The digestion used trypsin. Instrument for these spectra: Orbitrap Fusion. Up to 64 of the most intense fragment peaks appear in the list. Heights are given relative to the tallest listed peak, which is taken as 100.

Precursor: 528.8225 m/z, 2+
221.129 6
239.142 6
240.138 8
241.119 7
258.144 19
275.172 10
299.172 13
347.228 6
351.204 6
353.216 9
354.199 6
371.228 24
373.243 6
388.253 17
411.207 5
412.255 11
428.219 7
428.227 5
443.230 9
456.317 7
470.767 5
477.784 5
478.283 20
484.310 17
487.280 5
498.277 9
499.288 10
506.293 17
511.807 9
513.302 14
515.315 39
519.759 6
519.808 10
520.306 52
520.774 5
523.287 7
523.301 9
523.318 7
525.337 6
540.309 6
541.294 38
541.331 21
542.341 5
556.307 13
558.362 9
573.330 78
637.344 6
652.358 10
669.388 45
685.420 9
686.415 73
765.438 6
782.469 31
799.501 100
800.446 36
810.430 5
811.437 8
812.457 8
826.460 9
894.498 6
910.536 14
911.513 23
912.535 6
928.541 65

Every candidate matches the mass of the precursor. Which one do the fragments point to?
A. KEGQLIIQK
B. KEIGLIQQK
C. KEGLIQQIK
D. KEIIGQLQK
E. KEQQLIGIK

D; KEIIGQLQK.

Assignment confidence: 0.99
Identified fragments: y7 (799.501) | y5 (573.330) | y6 (686.415) | y8 (928.541) | p-17^2 (520.306) | b6 (669.388) | b7 (782.469) | b3 (371.228) | y8-17 (911.513) | b5 (541.331) | b2 (258.144) | y3 (388.253) | b4 (484.310) | b8 (910.536) | y5-17 (556.307) | IGQ internal (299.172) | IIGQ internal (412.255) | y2 (275.172) | y4-17 (499.288) | b6-17 (652.358) | p-18^2 (519.808) | b3-18 (353.216) | b2-18 (240.138) | b5-18 (523.318) | b2-17 (241.119) | a4 (456.317) | b3-17 (354.199) | b7-17 (765.438)